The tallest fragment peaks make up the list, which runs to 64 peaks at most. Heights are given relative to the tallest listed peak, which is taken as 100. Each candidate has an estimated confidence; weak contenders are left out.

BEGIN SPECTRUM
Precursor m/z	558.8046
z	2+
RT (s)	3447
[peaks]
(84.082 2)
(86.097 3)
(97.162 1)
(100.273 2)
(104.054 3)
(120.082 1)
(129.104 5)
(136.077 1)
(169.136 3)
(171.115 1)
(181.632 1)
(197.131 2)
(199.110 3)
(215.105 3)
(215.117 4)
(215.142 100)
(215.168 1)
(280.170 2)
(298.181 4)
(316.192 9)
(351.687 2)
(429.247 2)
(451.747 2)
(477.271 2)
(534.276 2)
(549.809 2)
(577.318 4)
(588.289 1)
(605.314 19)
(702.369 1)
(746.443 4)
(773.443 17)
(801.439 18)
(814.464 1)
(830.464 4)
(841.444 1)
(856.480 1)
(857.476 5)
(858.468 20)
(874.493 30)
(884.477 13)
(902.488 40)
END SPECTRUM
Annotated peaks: [(215.142, "y(2) +PV"), (316.192, "y(3) +T"), (534.276, "b(4)"), (605.314, "b(5) +A"), (702.369, "b(6) +P"), (351.687, "b(6)^2"), (801.439, "b(7) +V"), (902.488, "b(8) +T"), (451.747, "b(8)^2"), (197.131, "y(2)-18"), (298.181, "y(3)-18"), (588.289, "b(5)-17"), (884.477, "b(8)-18"), (577.318, "a(5)"), (773.443, "a(7)"), (874.493, "a(8)"), (549.809, "precursor-18^2"), (171.115, "internal TP-28"), (199.110, "internal TP"), (120.082, "imm. F")]
Peptide candidates: {"REFTAPVTPV": "almost certain"}
Modified residues: none
Elemental formula: C51H81N13O15
Intensity explained: 79%
Bond coverage: 5 of 9
Precursor neutral mass: 1115.595 Da
Cleavage: one end was not made by the enzyme
Residues whose order the peaks leave open: R1-T4, P9-V10

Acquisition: Sample organism: Arabidopsis thaliana. The sample: genotype: DCS2 overexpression (YFP tag); treatment: immunoprecipitation bait DCS2 (YFP tag). enzyme=trypsin. Spectra from Orbitrap Fusion, fragmentation method HCD.